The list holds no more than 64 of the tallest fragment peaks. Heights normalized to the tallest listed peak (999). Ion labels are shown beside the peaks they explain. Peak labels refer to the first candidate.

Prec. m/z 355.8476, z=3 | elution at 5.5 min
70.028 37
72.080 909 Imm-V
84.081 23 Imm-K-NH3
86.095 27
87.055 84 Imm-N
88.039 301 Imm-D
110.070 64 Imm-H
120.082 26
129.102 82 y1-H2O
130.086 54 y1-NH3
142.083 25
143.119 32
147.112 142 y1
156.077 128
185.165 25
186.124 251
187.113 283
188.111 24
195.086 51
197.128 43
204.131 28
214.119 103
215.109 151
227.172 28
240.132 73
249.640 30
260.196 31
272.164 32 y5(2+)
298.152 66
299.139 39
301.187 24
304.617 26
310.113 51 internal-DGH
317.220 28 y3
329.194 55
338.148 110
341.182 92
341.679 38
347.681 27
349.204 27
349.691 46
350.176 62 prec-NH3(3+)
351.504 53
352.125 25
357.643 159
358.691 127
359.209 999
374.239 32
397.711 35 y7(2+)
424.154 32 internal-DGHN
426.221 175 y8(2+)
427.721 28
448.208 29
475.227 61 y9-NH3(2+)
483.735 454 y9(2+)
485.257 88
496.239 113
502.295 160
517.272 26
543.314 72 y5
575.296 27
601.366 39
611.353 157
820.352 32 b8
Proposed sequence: VDGHNPEAVK (firm, 99%)
Modifications: none
Elemental formula: C45H72N14O16
Calculated mass: 1064.5251 Da
Intensity explained: 40%
Bond coverage: 7 of 9
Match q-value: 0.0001
Taxon: Methylotuvimicrobium alcaliphilum
Order not fixed by the main ion series: H4-N5, P6-E7

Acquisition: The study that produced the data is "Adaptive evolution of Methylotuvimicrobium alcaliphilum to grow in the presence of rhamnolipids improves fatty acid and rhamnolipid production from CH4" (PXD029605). Source organism: Methylotuvimicrobium alcaliphilum 20Z. Sample conditions: material: cells; medium: Pi medium with methane. Digestion: trypsin. Spectra from 6550 iFunnel Q-TOF LC/MS.